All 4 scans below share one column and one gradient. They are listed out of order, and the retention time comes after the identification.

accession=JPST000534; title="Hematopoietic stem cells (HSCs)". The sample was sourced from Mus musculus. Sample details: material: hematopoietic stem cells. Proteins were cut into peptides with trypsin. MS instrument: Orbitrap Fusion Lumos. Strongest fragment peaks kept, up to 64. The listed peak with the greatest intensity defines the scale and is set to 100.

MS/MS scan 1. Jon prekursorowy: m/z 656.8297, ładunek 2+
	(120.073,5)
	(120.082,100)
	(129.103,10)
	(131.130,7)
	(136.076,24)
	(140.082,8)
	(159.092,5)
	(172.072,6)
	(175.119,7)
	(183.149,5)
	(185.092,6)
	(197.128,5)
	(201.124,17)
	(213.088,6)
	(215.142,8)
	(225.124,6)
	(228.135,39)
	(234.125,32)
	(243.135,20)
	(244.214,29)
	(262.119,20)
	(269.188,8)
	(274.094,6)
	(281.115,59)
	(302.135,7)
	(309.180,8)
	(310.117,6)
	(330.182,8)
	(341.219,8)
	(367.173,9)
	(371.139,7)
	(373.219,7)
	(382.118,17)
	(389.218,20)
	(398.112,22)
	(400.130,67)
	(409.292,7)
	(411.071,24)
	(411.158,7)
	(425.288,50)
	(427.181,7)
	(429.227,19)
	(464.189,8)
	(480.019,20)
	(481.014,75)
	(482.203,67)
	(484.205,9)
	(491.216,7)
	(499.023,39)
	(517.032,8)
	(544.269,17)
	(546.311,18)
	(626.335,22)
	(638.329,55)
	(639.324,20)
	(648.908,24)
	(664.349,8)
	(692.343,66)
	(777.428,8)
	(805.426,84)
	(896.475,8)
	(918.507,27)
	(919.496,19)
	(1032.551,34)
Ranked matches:
- ATGHDPIILNFD, 99%
Peak annotations:
mz,ion
120.082,immonium F
281.115,y_2
310.117,GHD internal
341.219,ILN internal
367.173,b_4
464.189,b_5-H2O
482.203,b_5
491.216,y_4-NH3
664.349,a_7
692.343,b_7
777.428,a_8
805.426,b_8
918.507,b_9
1032.551,b_10
RT (min): 57.9

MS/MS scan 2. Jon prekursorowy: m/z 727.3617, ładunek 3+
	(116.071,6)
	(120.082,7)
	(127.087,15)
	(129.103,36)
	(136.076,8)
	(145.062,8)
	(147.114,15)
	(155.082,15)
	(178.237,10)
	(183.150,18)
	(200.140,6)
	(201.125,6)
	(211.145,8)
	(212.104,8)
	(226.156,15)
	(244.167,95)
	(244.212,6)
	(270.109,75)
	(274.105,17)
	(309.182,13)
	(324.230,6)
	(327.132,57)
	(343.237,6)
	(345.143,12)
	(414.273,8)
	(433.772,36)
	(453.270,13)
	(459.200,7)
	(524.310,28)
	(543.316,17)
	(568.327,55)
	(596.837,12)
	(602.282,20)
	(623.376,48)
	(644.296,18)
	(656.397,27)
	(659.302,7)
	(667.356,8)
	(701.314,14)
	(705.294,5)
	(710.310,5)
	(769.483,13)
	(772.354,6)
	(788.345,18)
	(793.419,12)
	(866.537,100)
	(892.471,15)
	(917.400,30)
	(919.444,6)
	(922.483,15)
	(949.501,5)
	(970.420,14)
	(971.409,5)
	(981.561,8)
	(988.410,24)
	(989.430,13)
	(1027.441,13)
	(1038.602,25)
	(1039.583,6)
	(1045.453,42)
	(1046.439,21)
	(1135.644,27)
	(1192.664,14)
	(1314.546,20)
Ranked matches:
- SGEAKEGEEAGPGDPLLEAVPK, 99%
Peak annotations:
mz,ion
127.087,GP-CO internal
129.103,y_1-H2O
145.062,b_2
147.114,y_1
155.082,GP internal
183.150,PL-CO internal
200.140,AK internal
211.145,PL internal
212.104,GPG internal
226.156,y_2-H2O
244.167,y_2
270.109,PGD internal
274.105,b_3
324.230,PLL internal
327.132,b_4-H2O
343.237,y_3
345.143,b_4
414.273,y_4
433.772,y_8 2+
453.270,PLLE internal
459.200,b_9 2+
524.310,PLLEA internal
543.316,y_5
568.327,y_11 2+
596.837,y_12 2+
602.282,b_6
623.376,PLLEAV internal
656.397,y_6
659.302,b_7
769.483,y_7
788.345,b_8
866.537,y_8
917.400,b_9
919.444,b_19 2+
970.420,b_10-H2O
971.409,b_10-NH3
981.561,y_9
988.410,b_10
1027.441,b_11-H2O
1038.602,y_10
1045.453,b_11
1135.644,y_11
1192.664,y_12
1314.546,b_14
RT (min): 49.2

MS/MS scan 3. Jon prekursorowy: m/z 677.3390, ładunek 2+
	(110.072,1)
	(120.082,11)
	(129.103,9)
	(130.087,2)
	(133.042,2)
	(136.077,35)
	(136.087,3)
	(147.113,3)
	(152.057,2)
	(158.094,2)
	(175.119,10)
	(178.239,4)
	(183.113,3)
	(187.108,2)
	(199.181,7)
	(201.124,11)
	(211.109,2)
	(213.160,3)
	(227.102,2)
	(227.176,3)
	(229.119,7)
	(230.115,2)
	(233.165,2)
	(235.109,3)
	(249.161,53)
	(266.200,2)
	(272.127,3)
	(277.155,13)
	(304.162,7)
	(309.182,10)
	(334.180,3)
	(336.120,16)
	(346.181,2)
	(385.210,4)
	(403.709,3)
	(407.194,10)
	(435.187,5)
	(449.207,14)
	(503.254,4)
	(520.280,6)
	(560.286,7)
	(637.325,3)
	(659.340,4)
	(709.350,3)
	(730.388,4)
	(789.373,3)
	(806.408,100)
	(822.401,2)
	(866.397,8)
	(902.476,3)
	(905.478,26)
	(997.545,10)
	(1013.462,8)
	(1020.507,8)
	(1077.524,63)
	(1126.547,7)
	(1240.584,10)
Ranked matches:
- LYGDVPYIEER, 99%
Peak annotations:
mz,ion
136.077,immonium Y
158.094,y_1-NH3
175.119,y_1
249.161,a_2
272.127,GDV internal
277.155,b_2
304.162,y_2
334.180,b_3
336.120,YGD internal
403.709,y_6 2+
435.187,YGDV internal
449.207,b_4
503.254,PYIE internal
709.350,y_5
789.373,y_6-NH3
806.408,y_6
905.478,y_7
1020.507,y_8
1077.524,y_9
1240.584,y_10
RT (min): 51.1

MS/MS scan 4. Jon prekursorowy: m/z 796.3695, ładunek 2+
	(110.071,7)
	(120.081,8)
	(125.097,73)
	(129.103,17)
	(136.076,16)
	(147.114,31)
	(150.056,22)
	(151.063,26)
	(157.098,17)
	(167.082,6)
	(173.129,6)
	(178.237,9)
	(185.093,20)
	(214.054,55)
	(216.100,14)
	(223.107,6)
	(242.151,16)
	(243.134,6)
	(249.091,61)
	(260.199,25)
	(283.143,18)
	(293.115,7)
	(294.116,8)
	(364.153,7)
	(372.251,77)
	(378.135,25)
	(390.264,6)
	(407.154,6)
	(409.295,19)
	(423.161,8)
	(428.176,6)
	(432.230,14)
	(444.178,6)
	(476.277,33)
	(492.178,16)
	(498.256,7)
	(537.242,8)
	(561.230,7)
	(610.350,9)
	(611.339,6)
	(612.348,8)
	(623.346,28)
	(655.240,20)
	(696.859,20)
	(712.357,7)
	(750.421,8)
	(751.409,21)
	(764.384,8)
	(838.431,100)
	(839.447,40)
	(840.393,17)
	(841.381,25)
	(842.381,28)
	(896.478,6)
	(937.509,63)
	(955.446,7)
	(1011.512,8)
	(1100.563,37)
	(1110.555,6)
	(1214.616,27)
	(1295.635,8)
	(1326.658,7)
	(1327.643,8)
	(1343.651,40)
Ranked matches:
- TM[Oxidation]ENYVSQFSEIK, 99%
Peak annotations:
mz,ion
120.081,immonium F
129.103,y_1-H2O
136.076,immonium Y
147.114,y_1
185.093,b_2-CH4SO
216.100,SQ internal
243.134,EI internal
249.091,b_2
260.199,y_2
364.153,FSE internal
378.135,b_3
476.277,y_4
492.178,b_4
623.346,y_5
655.240,b_5
751.409,y_6
838.431,y_7
937.509,y_8
1100.563,y_9
1214.616,y_10
1343.651,y_11
RT (min): 51.6